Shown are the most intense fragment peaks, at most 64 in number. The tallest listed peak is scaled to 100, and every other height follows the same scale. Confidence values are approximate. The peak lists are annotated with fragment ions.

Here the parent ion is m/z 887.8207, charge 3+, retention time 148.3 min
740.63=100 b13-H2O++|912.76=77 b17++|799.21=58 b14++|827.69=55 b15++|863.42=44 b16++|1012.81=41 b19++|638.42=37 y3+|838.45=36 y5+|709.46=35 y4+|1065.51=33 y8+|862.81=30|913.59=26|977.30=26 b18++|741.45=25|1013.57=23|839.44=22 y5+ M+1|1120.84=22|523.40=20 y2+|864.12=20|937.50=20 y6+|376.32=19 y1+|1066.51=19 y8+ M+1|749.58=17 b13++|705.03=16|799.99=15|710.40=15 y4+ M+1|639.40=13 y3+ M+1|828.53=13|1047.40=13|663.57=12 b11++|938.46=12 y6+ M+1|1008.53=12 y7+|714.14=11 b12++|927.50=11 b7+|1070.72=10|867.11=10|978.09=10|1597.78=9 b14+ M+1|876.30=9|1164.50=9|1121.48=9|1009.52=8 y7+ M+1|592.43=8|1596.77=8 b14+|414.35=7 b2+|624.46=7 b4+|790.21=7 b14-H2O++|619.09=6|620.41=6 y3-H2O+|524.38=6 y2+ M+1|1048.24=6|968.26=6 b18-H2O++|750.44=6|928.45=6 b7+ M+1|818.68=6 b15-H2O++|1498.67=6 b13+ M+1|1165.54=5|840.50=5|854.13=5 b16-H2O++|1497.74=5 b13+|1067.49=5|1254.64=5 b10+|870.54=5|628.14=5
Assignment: (tmt)-LAPITSDPTEATAVGAVEAS(fo)FK(tmt) - very likely
Elemental formula: C113[13C]8H195N25[15N]2O39 | Cleavages seen: 15 of 21 | Protein: Pyruvate kinase PKM (PKM, P14618) | Organism: Homo sapiens

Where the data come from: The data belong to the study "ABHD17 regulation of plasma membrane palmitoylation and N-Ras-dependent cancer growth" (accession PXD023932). Species of origin: Homo sapiens. Recorded for this sample: strain: OCI-AML3; material: cells. Protein cleavage by trypsin. How were the ions fragmented? By CID. Fragment tolerance: 0.5 m/z.